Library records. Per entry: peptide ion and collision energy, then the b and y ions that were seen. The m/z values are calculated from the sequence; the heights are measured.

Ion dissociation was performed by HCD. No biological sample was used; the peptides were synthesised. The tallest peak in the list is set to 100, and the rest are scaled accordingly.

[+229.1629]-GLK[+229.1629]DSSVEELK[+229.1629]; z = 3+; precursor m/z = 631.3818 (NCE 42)
287.192	29	b1
376.276	79	y1
379.270	8	b3 2+
400.276	17	b2
436.784	100	b4 2+
480.300	16	b5 2+
489.360	40	y2
523.816	36	b6 2+
573.350	13	b7 2+
618.402	22	y3
637.871	32	b8 2+
702.393	29	b9 2+
746.935	4	y9 2+
747.445	26	y4
757.534	2	b3
758.935	5	b10 2+
803.477	4	y10 2+
846.513	9	y5
872.561	9	b4
933.545	6	y6
959.593	3	b5
1020.577	15	y7
1046.625	4	b6
1135.604	5	y8
1145.693	2	b7
1274.736	4	b8
1403.778	2	b9

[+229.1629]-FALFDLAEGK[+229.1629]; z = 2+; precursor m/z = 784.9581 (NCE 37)
376.276	17	y1
377.239	62	b1
433.297	73	y2
448.276	77	b2
561.360	65	b3
562.340	44	y3
633.377	38	y4
708.428	21	b4
746.461	65	y5
823.455	100	b5
861.488	33	y6
936.539	26	b6
1007.576	24	b7
1008.556	48	y7
1121.640	21	y8
1136.619	17	b8
1192.677	24	y9

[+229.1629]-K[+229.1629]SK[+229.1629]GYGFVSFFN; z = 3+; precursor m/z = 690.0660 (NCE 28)
133.061	39	y1
280.129	61	y2
294.218	5	b1 2+
427.198	6	y3
514.230	5	y4
516.363	3	b3 2+
613.298	3	y5
626.405	6	b5 2+
654.916	3	b6 2+
728.450	22	b7 2+
777.984	50	b8 2+
821.500	69	b9 2+
895.034	100	b10 2+
968.569	39	b11 2+